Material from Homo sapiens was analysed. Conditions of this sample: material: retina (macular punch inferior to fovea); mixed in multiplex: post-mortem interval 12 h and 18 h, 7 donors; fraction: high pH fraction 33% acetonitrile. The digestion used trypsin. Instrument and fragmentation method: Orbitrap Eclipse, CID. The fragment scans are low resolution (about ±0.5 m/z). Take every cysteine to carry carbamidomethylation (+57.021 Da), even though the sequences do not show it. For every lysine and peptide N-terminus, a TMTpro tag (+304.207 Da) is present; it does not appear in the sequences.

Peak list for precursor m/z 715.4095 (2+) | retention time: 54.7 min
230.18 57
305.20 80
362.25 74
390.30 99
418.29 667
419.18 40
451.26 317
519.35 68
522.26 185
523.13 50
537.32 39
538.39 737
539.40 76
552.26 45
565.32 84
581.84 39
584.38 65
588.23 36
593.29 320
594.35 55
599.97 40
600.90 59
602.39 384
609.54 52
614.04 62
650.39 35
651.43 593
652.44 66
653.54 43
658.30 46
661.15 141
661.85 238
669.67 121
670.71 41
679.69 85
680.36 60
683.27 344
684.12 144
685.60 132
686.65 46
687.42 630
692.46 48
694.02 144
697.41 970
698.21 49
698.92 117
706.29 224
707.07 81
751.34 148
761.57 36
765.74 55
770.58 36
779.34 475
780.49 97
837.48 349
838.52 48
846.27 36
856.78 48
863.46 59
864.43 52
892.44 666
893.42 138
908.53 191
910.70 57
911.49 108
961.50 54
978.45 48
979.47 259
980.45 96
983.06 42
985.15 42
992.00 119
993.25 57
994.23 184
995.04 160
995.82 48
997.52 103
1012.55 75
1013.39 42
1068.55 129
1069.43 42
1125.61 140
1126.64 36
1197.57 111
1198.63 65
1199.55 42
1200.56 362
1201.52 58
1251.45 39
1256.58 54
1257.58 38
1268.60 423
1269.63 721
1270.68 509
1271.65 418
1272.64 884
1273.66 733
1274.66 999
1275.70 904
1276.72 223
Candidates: {"GCAWLSK": "very strong"}
Modifications: only the fixed ones; Elemental formula: C52[13C]14H106N12[15N]4O16S; Mass error: -0.0 ppm; Cleavages seen: 6 of 6; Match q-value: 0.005; Taxon: Homo sapiens
Fragment matches: b1 = 362.25, y1 = 451.26, b2 = 522.26, b2 isotope = 523.13, y2 = 538.39, y2 isotope = 539.40, a3 = 565.32, b3 = 593.29, b3 isotope = 594.35, y3 = 651.43, y3 isotope = 652.44, precursor-H2O 2+ = 706.29, a4 = 751.34, b4 = 779.34, b4 isotope = 780.49, y4 = 837.48, y4 isotope = 838.52, b5 = 892.44, b5 isotope = 893.42, y5 = 908.53, b6-H2O = 961.50, b6 = 979.47, b6 isotope = 980.45, y6 = 1068.55, y6 isotope = 1069.43